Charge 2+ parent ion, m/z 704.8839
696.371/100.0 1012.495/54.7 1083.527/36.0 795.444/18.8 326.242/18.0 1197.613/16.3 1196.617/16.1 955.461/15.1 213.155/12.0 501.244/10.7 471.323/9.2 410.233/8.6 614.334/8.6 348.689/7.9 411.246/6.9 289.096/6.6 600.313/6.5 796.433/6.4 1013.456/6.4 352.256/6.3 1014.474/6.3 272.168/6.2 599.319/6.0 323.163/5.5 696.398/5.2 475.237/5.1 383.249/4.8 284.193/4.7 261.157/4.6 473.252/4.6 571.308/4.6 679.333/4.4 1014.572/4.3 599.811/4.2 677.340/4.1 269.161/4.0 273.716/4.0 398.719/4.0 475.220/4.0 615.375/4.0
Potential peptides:
- IVLAGC(cam)VPQAQPR - 0.99
Molecular formula: C61H105N19O17S
Monoisotopic mass: 1407.7657 Da
Backbone bonds with an ion: 8 of 12
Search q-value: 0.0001
Residues whose order the peaks leave open: I1-V2, Q9-Q11, P12-R13
Fragment assignments:
- 213.155: b2
- 272.168: y2
- 284.193: int VLA
- 289.096: int AGC(cam)
- 326.242: b3
- 348.689: y6++
- 599.319: y5
- 614.334: b6
- 679.333: y6-NH3
- 696.371: y6
- 795.444: y7
- 955.461: y8
- 1012.495: y9
- 1083.527: y10
- 1196.617: y11
- 1197.613: y11 isotope

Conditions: Organism: Homo sapiens. The sample: strain: FreeStyle 293-F; material: cells; treatment: vehicle (DMSO); time: 10 min. Proteolysis: trypsin.